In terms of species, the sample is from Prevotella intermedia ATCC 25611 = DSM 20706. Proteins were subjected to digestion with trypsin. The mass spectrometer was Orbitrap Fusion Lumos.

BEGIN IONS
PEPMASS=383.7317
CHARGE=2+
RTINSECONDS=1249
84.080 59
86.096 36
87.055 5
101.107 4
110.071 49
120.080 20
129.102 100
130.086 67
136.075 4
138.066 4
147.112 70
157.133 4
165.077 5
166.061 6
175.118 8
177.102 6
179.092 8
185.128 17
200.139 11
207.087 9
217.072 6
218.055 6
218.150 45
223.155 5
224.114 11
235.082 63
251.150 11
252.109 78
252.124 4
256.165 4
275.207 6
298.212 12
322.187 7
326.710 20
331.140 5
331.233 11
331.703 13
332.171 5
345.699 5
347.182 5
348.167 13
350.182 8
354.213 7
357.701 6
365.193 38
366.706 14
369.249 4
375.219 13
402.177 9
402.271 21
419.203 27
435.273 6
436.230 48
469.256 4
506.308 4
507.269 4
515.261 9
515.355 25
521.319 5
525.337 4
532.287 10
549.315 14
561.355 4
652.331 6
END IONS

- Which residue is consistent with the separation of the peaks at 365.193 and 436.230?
  For a gap of 71.037, the match is alanine (A), with residue mass 71.037.

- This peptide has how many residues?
  It contains 7 residues.

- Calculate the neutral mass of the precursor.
  With 1.00728 as the proton mass, (m/z − 1.00728) × 2 = 765.449 Da.

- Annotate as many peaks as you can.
  84.080 is immonium K-NH3, 86.096 is immonium L/I, 87.055 is a1, 101.107 is immonium K, 110.071 is immonium H, 129.102 is y1-H2O, 130.086 is y1-NH3, 147.112 is y1, 157.133 is internal LA-CO, 185.128 is internal LA, 200.139 is y2-H2O, 218.150 is y2, 223.155 is internal HL-CO, 224.114 is a2, 235.082 is b2-NH3, 251.150 is internal HL, 252.109 is b2, 256.165 is internal ALA, 298.212 is internal LAL, 322.187 is internal HLA, 326.710 is y6(2+), 331.233 is y3, 347.182 is b3-H2O, 348.167 is b3-NH3, 365.193 is b3, 369.249 is internal LALA, 375.219 is p-NH3(2+), 402.271 is y4, 419.203 is b4-NH3, 435.273 is internal HLAL, 436.230 is b4, 515.355 is y5, 521.319 is a5, 532.287 is b5-NH3, 549.315 is b5

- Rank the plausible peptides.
  NHLALAK
Estimated confidence: 99%

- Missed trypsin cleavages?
  Zero missed sites.

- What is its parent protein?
  ParA family protein (CLI71_03715, A0A246EV49), residues 241 to 247 (shared; other genes: 2).

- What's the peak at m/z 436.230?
  That peak, m/z 436.230, is b4: the first 4 residues (NHLA), charge 1+.

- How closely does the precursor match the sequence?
  The computed m/z is 383.7321; the error is therefore -1.1 ppm.